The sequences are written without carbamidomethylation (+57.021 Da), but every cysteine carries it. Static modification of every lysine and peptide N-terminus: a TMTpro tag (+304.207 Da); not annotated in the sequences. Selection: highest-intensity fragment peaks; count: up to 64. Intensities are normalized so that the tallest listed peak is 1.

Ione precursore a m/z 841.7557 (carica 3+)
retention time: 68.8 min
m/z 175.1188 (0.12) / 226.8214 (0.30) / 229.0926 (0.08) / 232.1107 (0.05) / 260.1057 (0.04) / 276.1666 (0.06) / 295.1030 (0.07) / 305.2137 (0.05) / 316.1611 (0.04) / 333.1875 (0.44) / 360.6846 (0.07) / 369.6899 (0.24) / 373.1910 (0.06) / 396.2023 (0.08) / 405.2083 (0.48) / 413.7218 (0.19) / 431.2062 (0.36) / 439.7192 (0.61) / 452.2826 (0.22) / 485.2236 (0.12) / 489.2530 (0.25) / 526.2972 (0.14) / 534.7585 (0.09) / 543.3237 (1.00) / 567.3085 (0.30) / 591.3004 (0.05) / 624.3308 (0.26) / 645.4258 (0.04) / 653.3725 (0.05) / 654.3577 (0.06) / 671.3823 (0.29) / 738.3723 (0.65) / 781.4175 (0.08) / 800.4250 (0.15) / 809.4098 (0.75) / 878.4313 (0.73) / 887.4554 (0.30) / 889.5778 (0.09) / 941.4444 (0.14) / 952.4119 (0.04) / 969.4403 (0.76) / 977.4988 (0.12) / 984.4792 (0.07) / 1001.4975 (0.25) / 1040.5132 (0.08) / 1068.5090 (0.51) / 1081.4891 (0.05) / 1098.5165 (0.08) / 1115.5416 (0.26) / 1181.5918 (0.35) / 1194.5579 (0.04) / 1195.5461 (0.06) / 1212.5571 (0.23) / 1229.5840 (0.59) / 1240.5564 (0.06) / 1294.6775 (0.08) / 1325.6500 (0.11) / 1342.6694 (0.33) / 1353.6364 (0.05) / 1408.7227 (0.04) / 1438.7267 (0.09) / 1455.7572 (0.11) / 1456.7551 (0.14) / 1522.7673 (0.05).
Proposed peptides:
* FDGNACVLLNNNSEQPIGTR (0.50)
* FDGNACVILNNNSEQPIGTR (0.50)
Identified fragments for the first candidate: 543.3237 = y5, 969.4403 = b6, 809.4098 = b5, 738.3723 = b4, 1229.5840 = y11, 1068.5090 = b7, 333.1875 = y3, 1181.5918 = b8, 1342.6694 = y12, 887.4554 = y8, 567.3085 = b2, 671.3823 = y6, 624.3308 = b3, 1115.5416 = y10, 1001.4975 = y9, 1212.5571 = y11-17, 452.2826 = b1, 800.4250 = y7, 526.2972 = y5-17, 1456.7551 = y13 isotope, 941.4444 = a6, 175.1188 = y1, 1455.7572 = y13, 1325.6500 = y12-17, 1438.7267 = y13-17, 229.0926 = internal-NN, 1040.5132 = a7, 1098.5165 = y10-17, 1294.6775 = b9, 781.4175 = a5, 984.4792 = y9-17, 373.1910 = internal-CVL, 276.1666 = y2, 654.3577 = y6-17, 1522.7673 = b11, 653.3725 = y6-18, 305.2137 = whole tag, 232.1107 = internal-CV-28, 260.1057 = internal-CV, 952.4119 = b6-17, 1408.7227 = b10, 316.1611 = y3-17

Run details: Peptides were produced with trypsin as the protease. The instrument was Orbitrap Fusion Lumos.